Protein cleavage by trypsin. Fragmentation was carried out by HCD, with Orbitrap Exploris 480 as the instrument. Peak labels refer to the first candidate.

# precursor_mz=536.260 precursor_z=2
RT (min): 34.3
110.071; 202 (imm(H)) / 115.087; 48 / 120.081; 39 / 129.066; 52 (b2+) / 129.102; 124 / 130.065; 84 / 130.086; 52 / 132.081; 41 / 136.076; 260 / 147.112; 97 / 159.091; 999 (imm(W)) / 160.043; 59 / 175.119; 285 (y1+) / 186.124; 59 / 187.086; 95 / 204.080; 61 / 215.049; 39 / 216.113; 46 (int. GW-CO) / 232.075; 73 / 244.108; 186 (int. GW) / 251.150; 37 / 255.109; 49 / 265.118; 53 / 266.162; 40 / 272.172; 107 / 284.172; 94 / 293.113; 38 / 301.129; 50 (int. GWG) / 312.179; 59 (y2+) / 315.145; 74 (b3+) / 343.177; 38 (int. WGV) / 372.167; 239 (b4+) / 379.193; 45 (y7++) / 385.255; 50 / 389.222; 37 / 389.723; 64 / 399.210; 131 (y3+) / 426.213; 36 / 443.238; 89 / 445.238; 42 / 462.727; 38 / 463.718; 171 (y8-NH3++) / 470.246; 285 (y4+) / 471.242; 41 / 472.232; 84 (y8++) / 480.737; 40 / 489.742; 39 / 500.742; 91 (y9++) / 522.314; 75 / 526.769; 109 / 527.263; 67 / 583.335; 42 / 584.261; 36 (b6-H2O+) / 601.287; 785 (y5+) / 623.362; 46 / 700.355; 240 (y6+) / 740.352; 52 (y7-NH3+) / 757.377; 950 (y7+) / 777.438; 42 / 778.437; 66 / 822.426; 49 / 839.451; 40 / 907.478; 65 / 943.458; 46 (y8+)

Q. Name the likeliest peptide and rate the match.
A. AGWGVMASHR [99%]

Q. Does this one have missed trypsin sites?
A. No missed cleavages.